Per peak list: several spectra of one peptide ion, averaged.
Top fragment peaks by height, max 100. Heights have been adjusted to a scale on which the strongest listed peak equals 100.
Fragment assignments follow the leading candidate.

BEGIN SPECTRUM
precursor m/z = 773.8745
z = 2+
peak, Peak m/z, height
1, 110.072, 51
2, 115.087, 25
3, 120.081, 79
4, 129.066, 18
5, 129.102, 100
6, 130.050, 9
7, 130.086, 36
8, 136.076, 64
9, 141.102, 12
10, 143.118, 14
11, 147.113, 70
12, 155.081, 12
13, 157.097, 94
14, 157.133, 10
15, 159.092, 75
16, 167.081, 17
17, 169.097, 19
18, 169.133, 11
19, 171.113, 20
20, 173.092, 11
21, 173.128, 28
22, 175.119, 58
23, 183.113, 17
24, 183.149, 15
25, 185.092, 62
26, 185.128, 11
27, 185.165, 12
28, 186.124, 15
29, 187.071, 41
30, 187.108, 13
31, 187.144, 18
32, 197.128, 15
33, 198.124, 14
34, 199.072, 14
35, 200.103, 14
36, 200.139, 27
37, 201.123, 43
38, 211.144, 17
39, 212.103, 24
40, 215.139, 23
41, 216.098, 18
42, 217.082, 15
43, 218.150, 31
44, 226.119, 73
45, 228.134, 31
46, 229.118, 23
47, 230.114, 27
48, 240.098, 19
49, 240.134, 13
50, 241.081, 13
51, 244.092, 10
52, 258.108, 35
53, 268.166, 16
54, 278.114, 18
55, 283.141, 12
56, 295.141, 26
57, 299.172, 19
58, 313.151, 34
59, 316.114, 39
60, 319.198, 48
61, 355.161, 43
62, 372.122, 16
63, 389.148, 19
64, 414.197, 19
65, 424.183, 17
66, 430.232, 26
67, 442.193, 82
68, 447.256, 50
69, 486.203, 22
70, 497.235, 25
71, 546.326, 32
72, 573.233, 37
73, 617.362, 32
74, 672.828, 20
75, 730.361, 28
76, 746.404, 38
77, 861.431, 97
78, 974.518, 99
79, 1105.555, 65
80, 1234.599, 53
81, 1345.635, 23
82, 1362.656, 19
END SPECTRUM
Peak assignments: 129.10 y1-H2O+, 974.52 y9+, 861.43 y8+, 157.10 a2+, 442.19 b4+, 226.12 internal PQ, 147.11 y1+, 1105.56 y10+, 185.09 b2+, 1234.60 y11+, 447.26 y4+, 319.20 y3+, 355.16 internal PQE, 201.12 y2-NH3+, 316.11 internal DEA, 746.40 y7+, 573.23 b5+, 130.09 y1-NH3+, 258.11 internal QE, 313.15 b3+, 546.33 y5+, 617.36 y6+, 218.15 y2+, 228.13 internal VQ, 730.36 y13++, 230.11 internal QT, 200.14 y2-H2O+, 430.23 y4-NH3+, 295.14 b3-H2O+, 212.10 internal QT-H2O, 1345.64 y12-NH3+, 229.12 internal LD, 486.20 internal PQEM, 672.83 y12-H2O++, 171.11 internal AV, 414.20 a4+, 299.17 internal AVQ, 240.10 internal QE-H2O, 389.15 internal QEM, 1362.66 y12+, 167.08 b2-H2O+, 424.18 b4-H2O+, 198.12 internal PQ-CO, 143.12 internal AV-CO, 155.08 internal TA-H2O, 173.09 internal TA
Peptide: SPQEMLDEAVQTAK
Probability: 70%
Other contenders: SPQEMIDEAVQTAK (confidence 30%)

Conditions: The origin of the sample is Escherichia coli. MS/MS fragmentation: HCD.